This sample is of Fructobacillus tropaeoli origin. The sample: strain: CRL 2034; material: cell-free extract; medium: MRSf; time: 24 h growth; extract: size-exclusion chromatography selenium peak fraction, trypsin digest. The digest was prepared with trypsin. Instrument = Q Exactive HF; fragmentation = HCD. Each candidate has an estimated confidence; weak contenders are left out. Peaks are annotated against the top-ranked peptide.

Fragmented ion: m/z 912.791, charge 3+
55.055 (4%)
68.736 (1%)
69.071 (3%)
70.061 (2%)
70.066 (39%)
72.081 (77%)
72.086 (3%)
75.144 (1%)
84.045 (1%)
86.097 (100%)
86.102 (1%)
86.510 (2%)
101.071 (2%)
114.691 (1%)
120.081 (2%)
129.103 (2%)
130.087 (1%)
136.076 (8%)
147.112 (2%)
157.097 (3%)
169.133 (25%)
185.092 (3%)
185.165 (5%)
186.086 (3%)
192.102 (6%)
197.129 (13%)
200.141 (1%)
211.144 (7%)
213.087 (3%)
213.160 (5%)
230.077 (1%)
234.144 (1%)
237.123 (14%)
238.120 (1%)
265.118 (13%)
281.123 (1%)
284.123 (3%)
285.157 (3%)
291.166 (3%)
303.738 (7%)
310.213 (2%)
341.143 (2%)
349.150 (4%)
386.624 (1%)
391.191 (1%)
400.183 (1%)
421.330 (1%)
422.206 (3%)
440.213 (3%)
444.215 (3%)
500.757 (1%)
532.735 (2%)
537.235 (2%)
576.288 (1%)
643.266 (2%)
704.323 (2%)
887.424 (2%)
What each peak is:
m/z 147.112: y1
m/z 234.144: y2
m/z 291.166: y3
m/z 422.206: y4
m/z 537.235: y5
m/z 532.735: y10^2+
m/z 265.118: b2
m/z 704.323: b7
m/z 129.103: y1-H2O
m/z 130.087: y1-NH3
m/z 237.123: a2
m/z 157.097: GV internal
m/z 169.133: PV-CO internal
m/z 185.092: PS internal
m/z 185.165: VI-CO internal
m/z 186.086: GQ internal
m/z 197.129: PV internal
m/z 211.144: LP internal
m/z 213.087: PD internal
m/z 213.160: VI internal
m/z 284.123: PDA internal
m/z 285.157: GQV internal
m/z 310.213: VLP internal
m/z 341.143: PDAG internal
m/z 349.150: YGQ internal
m/z 400.183: PSNT internal
m/z 440.213: PDAGV internal
m/z 643.266: PSNTQD internal
m/z 70.066: imm. P
m/z 72.081: imm. V
m/z 84.045: imm. Q-NH3
m/z 86.097: imm. L/I
m/z 101.071: imm. Q
m/z 136.076: imm. Y
Candidate peptides:
#1 YTPDAGVYGQVIVLPVPSNTQDMGSK [high, 90%]
Modified residues: none
Molecular formula: C121H190N30O40S
Calculated monoisotopic mass: 2735.3476 Da
Matched intensity: 87%
Taxon: Fructobacillus tropaeoli